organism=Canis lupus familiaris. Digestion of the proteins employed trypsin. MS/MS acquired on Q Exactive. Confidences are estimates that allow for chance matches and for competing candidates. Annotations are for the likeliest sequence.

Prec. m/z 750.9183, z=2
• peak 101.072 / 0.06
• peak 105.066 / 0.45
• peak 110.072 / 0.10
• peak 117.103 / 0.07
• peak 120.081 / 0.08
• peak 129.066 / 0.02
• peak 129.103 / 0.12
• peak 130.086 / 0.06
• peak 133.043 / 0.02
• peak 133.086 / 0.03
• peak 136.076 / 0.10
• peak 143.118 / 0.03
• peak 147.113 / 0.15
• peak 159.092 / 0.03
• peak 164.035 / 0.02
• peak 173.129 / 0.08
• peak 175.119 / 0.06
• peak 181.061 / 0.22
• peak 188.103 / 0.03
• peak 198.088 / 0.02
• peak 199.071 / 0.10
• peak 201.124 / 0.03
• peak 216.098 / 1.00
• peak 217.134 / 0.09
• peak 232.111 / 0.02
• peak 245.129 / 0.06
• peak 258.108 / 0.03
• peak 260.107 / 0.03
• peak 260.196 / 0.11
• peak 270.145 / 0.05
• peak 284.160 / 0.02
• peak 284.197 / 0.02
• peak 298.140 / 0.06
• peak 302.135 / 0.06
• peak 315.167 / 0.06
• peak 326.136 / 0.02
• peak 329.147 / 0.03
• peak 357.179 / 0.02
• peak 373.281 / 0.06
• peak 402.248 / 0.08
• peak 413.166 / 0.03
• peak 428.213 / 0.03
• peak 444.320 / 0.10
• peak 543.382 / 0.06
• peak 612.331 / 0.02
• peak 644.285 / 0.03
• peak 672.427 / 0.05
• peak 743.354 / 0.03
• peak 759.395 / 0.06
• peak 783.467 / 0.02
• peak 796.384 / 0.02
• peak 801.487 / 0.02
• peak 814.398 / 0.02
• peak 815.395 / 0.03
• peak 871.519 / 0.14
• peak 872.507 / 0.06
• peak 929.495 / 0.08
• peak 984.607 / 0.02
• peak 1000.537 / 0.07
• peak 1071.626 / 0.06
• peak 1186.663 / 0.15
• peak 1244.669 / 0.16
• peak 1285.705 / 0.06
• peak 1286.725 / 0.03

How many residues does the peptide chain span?
It has 14 residues.

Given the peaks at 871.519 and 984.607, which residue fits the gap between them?
The gap comes to 113.088. The residue that fits is leucine or isoleucine (L/I), residue mass 113.084.

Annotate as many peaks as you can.
147.113: y(1) +K; 260.196: y(2) +L; 373.281: y(3) +L; 444.320: y(4) +A; 543.382: y(5) +V; 672.427: y(6) +E; 871.519: y(8) +AQ; 984.607: y(9) +L; 1071.626: y(10) +S; 1186.663: y(11) +D; 216.098: b(2) +SQ; 315.167: b(3) +V; 129.103: y(1)-H2O; 130.086: y(1)-NH3; 783.467: y(7)-NH3; 198.088: b(2)-H2O; 199.071: b(2)-NH3; 298.140: b(3)-NH3; 413.166: b(4)-NH3; 188.103: a(2); 173.129: int(SL-CO); 201.124: int(SL); 258.108: int(QE); 284.197: int(VAL); 302.135: int(VDS); 329.147: int(AQE); 357.179: int(QEV); 428.213: int(AQEV); 101.072: imm Q

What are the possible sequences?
{"SQVDSLAQEVALLK": "99%"}

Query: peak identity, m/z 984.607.
m/z 984.607 is due to y(9), that is, the last 9 residues (LAQEVALLK), charge 1+.